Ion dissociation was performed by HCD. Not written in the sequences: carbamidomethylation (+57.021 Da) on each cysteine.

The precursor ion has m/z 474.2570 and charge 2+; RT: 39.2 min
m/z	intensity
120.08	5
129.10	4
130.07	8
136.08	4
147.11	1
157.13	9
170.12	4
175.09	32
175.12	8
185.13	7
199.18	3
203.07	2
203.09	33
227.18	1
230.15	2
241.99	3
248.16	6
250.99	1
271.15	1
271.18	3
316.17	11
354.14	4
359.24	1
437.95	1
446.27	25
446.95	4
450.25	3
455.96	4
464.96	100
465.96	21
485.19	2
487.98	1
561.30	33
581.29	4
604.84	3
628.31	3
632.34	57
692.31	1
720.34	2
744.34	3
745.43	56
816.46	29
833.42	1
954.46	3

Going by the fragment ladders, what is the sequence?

The 2+ precursor ion, m/z 474.2570, has neutral mass 946.499 Da.

Reading from the C-terminal end, the y series starts at water plus a proton (19.018):
y1 175.12: +156.10 = R
y3 359.24: +184.12 = a gap (could be A + L/I, in either order)
y4 446.27: +87.03 = S
y5 561.30: +115.03 = D
y6 632.34: +71.04 = A
y7 745.43: +113.09 = L/I
y8 816.46: +71.03 = A
From: last y ion; to: whole peptide (MH+); difference: 131.05 = M

Take a proton (1.007) as the start and read the b series from the N-terminus:
b2 203.09: +202.08 = a gap (could be A + M, or T + T, in either order)
b3 316.17: +113.08 = L/I

Sequence with mass gaps: MALADS(184.12 Da)R. L = Leu or Ile.

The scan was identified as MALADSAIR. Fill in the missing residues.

The gap of 184.12 is AI, calculated 184.121.
Total: 946.491 Da calculated, 946.499 Da from the precursor.

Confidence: very strong, 99%
Ions assigned: 175.12 [y1+], 359.24 [y3+], 446.27 [y4+], 561.30 [y5+], 632.34 [y6+], 745.43 [y7+], 816.46 [y8+], 203.09 [b2+], 316.17 [b3+], 271.18 [y2-NH3+], 175.09 [a2+], 157.13 [int. AL-CO], 185.13 [int. AL], 203.07 [int. DS]